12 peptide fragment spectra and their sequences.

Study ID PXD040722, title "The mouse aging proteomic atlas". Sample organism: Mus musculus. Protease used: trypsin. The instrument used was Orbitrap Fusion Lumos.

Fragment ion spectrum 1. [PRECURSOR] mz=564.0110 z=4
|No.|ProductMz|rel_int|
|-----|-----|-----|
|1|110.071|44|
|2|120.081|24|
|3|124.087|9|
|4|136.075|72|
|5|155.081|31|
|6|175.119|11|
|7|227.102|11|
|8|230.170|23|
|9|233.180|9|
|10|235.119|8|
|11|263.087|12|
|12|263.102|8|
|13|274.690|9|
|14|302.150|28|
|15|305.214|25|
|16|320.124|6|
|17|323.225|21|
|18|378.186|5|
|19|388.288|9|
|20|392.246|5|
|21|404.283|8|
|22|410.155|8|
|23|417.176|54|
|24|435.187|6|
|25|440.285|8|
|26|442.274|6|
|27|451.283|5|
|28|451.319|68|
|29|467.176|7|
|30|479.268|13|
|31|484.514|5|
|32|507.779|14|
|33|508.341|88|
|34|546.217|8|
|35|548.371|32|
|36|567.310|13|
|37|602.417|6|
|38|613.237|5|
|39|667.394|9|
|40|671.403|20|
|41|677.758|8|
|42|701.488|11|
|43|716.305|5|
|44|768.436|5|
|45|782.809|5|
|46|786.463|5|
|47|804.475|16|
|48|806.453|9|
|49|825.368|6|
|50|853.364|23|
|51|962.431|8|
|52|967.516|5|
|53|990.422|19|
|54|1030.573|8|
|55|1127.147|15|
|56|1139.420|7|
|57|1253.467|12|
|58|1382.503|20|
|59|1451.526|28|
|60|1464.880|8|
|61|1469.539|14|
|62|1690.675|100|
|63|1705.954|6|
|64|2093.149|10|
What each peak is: 451.319 y1, 508.341 y2, 671.403 y3, 567.310 b2, 716.305 b3, 853.364 b4, 990.422 b5, 1139.420 b6, 1253.467 b7, 1382.503 b8, 1469.539 b9, 1451.526 b9-18, 782.809 b10-18^2, 825.368 a4, 962.431 a5, 110.071 immonium H, 120.081 immonium F, 136.075 immonium Y, 305.214 tag ion
Top candidate: [+304.2071]-FDC[+45.9877]HHC[+45.9877]NESLYGK[+304.2071], probability 0.90

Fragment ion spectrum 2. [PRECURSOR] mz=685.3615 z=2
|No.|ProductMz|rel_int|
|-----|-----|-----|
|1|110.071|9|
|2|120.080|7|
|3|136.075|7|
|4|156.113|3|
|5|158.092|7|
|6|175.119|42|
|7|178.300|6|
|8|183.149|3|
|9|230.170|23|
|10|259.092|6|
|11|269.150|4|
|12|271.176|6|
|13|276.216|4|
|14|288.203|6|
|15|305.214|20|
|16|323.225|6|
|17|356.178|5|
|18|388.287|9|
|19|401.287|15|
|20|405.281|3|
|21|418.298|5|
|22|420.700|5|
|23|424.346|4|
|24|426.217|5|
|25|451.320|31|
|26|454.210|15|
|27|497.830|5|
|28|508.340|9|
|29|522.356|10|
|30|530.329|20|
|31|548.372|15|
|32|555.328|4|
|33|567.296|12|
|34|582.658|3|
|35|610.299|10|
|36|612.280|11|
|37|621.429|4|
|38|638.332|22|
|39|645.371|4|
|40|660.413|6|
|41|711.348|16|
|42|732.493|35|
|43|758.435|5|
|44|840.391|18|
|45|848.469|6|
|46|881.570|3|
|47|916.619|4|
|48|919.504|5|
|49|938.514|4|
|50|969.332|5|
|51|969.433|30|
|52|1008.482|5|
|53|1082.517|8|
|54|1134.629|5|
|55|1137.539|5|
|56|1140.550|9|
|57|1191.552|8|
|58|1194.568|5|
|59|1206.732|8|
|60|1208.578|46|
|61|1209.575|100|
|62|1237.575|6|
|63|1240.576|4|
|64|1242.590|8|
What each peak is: 175.119 y1, 288.203 y2, 401.287 y3, 530.329 y4, 758.435 y6, 1008.482 y8, 612.280 b3, 711.348 b4, 840.391 b5, 969.433 b6, 1082.517 b7, 158.092 y1-17, 271.176 y2-17, 305.214 tag ion
Top candidate: [+304.2071]-GC[+45.9877]TVEELLR, probability 0.90

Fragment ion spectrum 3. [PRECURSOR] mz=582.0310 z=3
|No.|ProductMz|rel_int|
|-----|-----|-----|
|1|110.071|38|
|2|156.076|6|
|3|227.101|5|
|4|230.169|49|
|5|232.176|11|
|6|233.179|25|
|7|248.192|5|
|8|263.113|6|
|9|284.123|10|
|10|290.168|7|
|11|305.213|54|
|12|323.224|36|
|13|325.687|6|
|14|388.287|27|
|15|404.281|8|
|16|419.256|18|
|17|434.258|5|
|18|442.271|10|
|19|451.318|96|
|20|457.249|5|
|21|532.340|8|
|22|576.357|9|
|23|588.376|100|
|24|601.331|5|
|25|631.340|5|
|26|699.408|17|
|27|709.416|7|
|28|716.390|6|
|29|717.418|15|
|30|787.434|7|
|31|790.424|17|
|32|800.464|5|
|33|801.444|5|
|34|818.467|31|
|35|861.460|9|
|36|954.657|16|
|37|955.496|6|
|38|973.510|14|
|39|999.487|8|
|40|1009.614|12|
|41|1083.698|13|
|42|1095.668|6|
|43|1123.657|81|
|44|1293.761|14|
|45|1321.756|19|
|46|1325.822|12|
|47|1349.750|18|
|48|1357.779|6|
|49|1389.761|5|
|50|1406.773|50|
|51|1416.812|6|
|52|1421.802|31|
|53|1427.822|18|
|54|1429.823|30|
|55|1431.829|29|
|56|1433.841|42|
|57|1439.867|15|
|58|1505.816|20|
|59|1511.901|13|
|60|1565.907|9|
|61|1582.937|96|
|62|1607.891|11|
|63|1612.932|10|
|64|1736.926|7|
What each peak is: 451.318 y1, 954.657 y3, 1083.698 y4, 1325.822 y6, 419.256 b1, 532.340 b2, 790.424 b4, 861.460 b5, 1293.761 b6, 576.357 prec-17^3, 305.213 tag ion
Top candidate: [TMTpro]-NLEEAK[TMTpro]K[TMTpro], probability 0.99

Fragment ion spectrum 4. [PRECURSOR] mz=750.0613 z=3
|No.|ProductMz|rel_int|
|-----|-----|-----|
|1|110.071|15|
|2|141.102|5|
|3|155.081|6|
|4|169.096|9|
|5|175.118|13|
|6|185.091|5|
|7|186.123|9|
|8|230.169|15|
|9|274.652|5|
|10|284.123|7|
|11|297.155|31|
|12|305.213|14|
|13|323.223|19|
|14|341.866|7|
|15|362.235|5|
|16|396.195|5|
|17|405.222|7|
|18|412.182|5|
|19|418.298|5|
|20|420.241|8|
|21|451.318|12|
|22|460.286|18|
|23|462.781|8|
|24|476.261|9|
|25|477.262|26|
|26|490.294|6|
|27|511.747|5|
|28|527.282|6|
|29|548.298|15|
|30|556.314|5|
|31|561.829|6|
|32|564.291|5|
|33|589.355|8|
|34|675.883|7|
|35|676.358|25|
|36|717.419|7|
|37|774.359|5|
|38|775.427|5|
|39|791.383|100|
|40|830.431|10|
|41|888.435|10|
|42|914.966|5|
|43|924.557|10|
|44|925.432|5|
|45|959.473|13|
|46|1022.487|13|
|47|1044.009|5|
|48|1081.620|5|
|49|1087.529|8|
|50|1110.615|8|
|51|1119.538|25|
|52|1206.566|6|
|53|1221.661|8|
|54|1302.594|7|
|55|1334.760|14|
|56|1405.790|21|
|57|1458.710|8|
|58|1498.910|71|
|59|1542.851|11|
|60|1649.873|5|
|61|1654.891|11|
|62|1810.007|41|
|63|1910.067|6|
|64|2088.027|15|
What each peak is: 175.118 y1, 924.557 y5, 462.781 y5^2, 1110.615 y7, 1458.710 y10, 914.966 y14^2, 420.241 b1, 477.262 b2, 564.291 b3, 305.213 tag ion
Top candidate: [+304.2071]-DGSLIC[+45.9877]QAGEPGK[+304.2071]YR, probability 0.90

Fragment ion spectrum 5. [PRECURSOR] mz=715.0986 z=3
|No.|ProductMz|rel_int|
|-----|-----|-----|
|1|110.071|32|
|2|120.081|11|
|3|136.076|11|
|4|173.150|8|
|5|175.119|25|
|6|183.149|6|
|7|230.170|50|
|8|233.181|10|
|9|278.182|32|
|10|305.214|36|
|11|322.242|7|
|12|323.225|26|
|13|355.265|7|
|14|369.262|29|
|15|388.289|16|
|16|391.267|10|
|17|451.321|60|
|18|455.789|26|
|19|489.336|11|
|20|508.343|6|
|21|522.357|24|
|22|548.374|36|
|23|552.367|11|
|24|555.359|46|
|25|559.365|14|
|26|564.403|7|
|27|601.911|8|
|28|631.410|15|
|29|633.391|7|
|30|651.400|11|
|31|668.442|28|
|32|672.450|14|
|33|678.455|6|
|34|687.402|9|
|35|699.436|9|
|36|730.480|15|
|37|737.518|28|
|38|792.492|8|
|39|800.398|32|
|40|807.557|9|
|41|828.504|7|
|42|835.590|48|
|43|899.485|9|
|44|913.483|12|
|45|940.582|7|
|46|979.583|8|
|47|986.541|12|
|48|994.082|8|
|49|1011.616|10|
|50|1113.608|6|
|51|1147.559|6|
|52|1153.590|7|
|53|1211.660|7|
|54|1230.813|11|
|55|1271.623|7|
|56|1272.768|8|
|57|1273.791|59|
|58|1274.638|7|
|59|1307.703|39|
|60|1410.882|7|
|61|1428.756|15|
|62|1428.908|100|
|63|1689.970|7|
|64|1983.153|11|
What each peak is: 451.321 y1, 522.357 y2, 651.400 y3, 800.398 y4, 913.483 y5, 1113.608 y7, 1307.703 y9, 737.518 b1, 369.262 b1^2, 559.365 b5^2, 1230.813 b6, 672.450 b7^2, 633.391 y3-18, 305.214 tag ion
Top candidate: [+304.2071]-K[+304.2071]VPPSLLC[+45.9877]EAK[+304.2071], probability 0.90

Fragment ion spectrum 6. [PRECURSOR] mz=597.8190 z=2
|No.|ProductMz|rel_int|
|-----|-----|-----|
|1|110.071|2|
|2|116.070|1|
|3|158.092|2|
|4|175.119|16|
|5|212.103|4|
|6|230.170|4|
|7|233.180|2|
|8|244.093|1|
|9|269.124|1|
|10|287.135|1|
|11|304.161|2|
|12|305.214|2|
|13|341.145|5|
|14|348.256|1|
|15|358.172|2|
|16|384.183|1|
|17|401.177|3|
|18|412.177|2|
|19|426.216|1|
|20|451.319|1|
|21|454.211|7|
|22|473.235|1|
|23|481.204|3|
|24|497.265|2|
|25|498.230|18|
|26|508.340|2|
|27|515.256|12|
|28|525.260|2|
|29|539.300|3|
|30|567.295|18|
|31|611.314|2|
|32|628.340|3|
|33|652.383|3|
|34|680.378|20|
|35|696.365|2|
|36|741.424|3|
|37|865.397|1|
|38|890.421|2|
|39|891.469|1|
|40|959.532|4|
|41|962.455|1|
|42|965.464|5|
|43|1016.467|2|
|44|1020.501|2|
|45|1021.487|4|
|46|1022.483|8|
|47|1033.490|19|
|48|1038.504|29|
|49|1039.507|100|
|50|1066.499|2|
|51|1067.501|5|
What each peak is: 175.119 y1, 304.161 y2, 515.256 y4, 628.340 y5, 741.424 y6, 454.211 b1, 567.295 b2, 680.378 b3, 891.469 b5, 158.092 y1-17, 287.135 y2-17, 401.177 y3-17, 498.230 y4-17, 611.314 y5-17, 426.216 a1, 539.300 a2, 652.383 a3, 341.145 internal PNE, 305.214 tag ion
Top candidate: [+304.2071]-C[+45.9877]IIPNER, probability 0.90

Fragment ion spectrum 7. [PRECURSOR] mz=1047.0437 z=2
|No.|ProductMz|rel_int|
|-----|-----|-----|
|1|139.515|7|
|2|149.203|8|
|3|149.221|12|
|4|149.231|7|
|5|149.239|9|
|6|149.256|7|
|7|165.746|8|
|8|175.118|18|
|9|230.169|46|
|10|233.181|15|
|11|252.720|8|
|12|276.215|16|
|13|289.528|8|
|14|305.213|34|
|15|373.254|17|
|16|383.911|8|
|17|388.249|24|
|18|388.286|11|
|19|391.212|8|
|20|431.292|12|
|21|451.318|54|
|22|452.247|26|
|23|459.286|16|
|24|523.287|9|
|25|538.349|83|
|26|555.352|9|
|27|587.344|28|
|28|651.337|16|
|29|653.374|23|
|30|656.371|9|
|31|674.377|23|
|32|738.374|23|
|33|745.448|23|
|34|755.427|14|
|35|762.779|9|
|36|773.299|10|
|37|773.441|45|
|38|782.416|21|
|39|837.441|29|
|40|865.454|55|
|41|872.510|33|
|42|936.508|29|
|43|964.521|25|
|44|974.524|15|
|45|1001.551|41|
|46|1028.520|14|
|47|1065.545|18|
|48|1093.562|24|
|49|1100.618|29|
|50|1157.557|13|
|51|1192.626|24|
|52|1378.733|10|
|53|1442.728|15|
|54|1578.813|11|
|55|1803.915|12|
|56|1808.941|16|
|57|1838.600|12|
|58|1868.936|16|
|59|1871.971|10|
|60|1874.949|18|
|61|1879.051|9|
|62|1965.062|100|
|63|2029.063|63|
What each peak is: 451.318 y1, 538.349 y2, 653.374 y3, 782.416 y4, 1028.520 y6, 1157.557 y7, 1442.728 y10, 452.247 b1, 523.287 b2, 651.337 b3, 738.374 b4, 837.441 b5, 936.508 b6, 1065.545 b7, 865.454 y5-64, 964.521 y6-64, 1093.562 y7-64, 1192.626 y8-64, 1378.733 y10-64, 459.286 b2-64, 587.344 b3-64, 674.377 b4-64, 773.441 b5-64, 872.510 b6-64, 1001.551 b7-64, 1100.618 b8-64, 305.213 tag ion
Top candidate: [TMTpro]-M[Oxidation]AQSVVEVM[Oxidation]EDSK[TMTpro], probability 0.99

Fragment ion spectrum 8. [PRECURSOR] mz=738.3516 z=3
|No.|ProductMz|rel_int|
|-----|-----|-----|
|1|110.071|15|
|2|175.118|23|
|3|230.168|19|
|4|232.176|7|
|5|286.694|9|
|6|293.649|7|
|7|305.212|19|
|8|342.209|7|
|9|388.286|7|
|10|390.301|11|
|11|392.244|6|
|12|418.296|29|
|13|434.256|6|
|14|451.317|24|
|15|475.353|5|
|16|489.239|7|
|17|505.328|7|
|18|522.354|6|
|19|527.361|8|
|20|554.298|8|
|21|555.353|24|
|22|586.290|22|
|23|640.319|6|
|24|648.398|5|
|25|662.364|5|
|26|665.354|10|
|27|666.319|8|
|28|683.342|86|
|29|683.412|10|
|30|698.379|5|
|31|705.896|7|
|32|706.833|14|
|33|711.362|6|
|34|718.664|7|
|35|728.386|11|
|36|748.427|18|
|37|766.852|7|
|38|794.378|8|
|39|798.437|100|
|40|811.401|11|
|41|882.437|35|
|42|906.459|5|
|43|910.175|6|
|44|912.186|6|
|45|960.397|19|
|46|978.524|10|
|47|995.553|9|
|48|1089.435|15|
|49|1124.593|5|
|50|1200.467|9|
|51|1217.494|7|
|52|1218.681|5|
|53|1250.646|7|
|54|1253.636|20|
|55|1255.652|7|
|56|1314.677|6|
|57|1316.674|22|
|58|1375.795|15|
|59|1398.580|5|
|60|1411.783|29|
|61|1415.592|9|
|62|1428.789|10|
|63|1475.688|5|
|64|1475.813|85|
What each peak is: 175.118 y1, 489.239 y5, 586.290 y6, 293.649 y6^2, 683.342 y7, 811.401 y8, 960.397 y9, 1089.435 y10, 1217.494 y11, 1415.592 y13, 418.296 b1, 555.353 b2, 683.412 b3, 342.209 b3^2, 798.437 b4, 1124.593 b7, 1253.636 b8, 666.319 y7-17, 794.378 y8-17, 1200.467 y11-17, 1398.580 y13-17, 978.524 b6-18, 390.301 a1, 527.361 a2, 110.071 immonium H, 305.212 tag ion
Top candidate: [+304.2071]-LHQDPTQEC[+45.9877]QPPAAGDR, probability 0.90

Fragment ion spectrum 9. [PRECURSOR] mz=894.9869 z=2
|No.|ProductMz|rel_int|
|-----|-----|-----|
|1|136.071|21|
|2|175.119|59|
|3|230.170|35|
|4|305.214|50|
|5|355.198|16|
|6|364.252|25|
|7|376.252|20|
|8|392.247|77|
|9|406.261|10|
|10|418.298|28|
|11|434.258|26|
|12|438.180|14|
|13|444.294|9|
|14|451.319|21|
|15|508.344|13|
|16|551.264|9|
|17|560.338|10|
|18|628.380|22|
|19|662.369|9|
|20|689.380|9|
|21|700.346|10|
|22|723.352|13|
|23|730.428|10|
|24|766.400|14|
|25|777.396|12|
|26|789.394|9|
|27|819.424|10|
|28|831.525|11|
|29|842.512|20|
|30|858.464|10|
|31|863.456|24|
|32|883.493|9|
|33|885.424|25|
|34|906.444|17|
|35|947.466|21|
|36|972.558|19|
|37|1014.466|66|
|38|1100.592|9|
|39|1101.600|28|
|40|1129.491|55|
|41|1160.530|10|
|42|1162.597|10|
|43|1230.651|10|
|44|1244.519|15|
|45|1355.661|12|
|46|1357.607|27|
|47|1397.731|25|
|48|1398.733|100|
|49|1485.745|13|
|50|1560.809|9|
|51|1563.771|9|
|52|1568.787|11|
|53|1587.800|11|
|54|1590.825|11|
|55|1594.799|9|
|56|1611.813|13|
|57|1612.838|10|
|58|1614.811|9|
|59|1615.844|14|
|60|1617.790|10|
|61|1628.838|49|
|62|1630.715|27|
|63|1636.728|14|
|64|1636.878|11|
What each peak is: 175.119 y1, 444.294 y4, 628.380 y6, 842.512 y8, 1100.592 y10, 1397.731 y13, 392.247 b1, 560.338 b3, 689.380 b4, 947.466 b6, 364.252 a1, 355.198 internal PSAV, 305.214 tag ion
Top candidate: [TMTpro]-SPAEEELTPSAVVR, probability 0.99

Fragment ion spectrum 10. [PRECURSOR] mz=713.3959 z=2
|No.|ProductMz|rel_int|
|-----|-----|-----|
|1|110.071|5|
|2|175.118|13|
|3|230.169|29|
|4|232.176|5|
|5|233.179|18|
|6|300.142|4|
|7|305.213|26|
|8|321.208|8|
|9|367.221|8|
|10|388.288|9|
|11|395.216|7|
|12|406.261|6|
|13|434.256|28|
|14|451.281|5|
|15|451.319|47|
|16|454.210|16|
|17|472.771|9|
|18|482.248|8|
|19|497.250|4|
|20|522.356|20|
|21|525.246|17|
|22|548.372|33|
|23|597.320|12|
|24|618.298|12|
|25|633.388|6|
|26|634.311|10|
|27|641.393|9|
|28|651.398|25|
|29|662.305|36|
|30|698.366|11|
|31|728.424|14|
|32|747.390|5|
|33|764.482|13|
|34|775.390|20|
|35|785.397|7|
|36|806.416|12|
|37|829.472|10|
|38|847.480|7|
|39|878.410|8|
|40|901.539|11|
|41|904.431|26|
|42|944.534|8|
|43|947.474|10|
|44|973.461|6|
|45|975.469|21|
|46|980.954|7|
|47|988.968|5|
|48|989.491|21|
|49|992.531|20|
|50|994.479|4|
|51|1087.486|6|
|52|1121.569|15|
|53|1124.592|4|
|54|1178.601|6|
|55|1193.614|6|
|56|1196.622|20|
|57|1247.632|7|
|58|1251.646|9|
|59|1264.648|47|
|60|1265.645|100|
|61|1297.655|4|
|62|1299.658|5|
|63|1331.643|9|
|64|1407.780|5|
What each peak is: 451.319 y1, 522.356 y2, 651.398 y3, 764.482 y4, 901.539 y5, 454.210 b1, 525.246 b2, 662.305 b3, 775.390 b4, 904.431 b5, 975.469 b6, 633.388 y3-18, 497.250 a2, 634.311 a3, 747.390 a4, 947.474 a6, 110.071 immonium H, 305.213 tag ion
Top candidate: [+304.2071]-C[+45.9877]AHIEAK[+304.2071], probability 0.90

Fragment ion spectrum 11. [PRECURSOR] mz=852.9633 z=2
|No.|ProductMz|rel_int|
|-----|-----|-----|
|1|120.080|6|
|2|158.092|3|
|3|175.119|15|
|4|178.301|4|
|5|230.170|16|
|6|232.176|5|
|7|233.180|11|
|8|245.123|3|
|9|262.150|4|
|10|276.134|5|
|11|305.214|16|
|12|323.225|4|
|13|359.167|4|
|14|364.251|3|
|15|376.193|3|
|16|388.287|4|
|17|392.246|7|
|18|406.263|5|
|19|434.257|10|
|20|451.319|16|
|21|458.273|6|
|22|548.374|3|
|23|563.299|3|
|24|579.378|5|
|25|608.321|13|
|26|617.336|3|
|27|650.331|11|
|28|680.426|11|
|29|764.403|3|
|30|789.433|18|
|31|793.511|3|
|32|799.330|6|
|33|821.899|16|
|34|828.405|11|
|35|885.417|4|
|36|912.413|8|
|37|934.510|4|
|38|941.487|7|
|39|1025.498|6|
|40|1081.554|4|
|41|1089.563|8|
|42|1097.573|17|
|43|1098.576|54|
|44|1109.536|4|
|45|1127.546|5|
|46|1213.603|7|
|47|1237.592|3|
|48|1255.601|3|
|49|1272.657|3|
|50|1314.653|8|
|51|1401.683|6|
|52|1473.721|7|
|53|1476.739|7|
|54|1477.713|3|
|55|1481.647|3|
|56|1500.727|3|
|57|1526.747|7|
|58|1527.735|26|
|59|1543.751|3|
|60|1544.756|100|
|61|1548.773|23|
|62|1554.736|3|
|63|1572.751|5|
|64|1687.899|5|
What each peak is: 451.319 y1, 579.378 y2, 680.426 y3, 793.511 y4, 434.257 b1, 650.331 b3, 799.330 b4, 912.413 b5, 1025.498 b6, 406.263 a1, 305.214 tag ion
Top candidate: [+304.2071]-ETDC[+45.9877]LLTQK[+304.2071], probability 0.90

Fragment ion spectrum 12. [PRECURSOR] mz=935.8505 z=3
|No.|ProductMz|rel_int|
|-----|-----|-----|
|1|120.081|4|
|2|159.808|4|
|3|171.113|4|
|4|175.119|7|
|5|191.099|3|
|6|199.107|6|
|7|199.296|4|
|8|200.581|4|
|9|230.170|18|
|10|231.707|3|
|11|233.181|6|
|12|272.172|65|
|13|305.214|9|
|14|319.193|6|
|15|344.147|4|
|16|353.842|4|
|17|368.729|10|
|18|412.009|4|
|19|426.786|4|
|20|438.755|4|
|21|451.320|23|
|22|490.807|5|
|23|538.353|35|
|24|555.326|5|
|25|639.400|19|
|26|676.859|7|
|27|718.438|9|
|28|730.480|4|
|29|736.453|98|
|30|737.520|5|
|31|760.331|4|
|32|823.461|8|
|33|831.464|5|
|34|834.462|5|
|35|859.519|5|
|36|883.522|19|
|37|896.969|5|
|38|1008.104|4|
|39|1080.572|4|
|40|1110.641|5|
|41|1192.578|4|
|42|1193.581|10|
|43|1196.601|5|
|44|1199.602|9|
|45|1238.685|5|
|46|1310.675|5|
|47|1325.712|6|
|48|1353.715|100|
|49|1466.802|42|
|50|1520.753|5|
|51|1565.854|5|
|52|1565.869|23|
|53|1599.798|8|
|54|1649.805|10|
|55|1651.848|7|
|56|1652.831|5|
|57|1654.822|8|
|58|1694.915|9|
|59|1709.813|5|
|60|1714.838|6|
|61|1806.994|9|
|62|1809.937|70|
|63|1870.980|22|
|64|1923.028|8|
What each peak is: 451.320 y1, 538.353 y2, 639.400 y3, 736.453 y4, 368.729 y4^2, 883.522 y5, 737.520 b1, 490.807 b3^2, 555.326 b4^2, 1238.685 b5, 1353.715 b6, 1466.802 b7, 1565.869 b8, 1694.915 b9, 1809.937 b10, 1923.028 b11, 718.438 y4-18, 1325.712 a6, 171.113 internal PT-28, 199.107 internal PT, 344.147 internal VED, 120.081 immonium F, 305.214 tag ion
Top candidate: [TMTpro]-K[TMTpro]NEEEDIVEDLFPTSK[TMTpro], probability 0.99